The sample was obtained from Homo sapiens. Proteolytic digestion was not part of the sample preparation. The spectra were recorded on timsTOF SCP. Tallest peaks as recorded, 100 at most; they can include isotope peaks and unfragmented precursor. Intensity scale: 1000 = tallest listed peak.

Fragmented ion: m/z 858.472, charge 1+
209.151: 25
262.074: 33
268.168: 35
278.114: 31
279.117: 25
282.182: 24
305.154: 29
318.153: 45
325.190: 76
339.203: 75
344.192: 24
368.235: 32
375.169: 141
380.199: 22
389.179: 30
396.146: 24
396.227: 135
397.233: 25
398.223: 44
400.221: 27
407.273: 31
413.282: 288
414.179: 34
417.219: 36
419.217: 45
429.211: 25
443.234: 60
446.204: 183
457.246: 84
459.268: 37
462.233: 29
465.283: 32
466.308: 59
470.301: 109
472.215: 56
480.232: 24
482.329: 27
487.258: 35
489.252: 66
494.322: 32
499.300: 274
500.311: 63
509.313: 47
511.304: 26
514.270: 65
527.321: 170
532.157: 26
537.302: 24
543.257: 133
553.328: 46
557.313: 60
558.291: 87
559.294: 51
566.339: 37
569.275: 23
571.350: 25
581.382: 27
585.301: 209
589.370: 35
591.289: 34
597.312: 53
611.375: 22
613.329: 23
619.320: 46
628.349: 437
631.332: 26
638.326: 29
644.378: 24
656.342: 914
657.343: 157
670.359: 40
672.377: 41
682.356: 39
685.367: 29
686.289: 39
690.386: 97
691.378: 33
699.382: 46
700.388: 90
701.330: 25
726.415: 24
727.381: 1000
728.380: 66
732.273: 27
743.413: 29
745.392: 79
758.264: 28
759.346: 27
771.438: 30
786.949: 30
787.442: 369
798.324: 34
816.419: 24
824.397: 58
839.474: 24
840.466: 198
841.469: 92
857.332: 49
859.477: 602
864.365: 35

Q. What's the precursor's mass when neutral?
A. 857.465 Da, obtained as 1 × (m/z − 1.00728).

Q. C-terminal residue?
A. It is leucine or isoleucine (L/I).

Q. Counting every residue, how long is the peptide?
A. The peptide is 9 residues long.

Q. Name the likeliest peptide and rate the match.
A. APYGGPIAL
Confidence in the match: 99%

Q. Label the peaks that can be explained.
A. 268.168: int GPI, 278.114: int YGG, 282.182: int PIA, 325.190: int GGPI, 339.203: int GPIA, 375.169: int PYGG, 389.179: b4, 413.282: y4, 446.204: b5, 470.301: y5, 472.215: int PYGGP, 527.321: y6, 543.257: b6, 585.301: int PYGGPI, 628.349: a7, 638.326: b7-H2O, 656.342: b7, 657.343: b7 M+1, 690.386: y7, 691.378: y7 M+1, 699.382: a8, 727.381: b8, 728.380: b8 M+1, 787.442: y8, 840.466: precursor-H2O, 841.469: precursor-H2O M+1

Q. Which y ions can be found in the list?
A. y4, y5, y6, y7 and y8.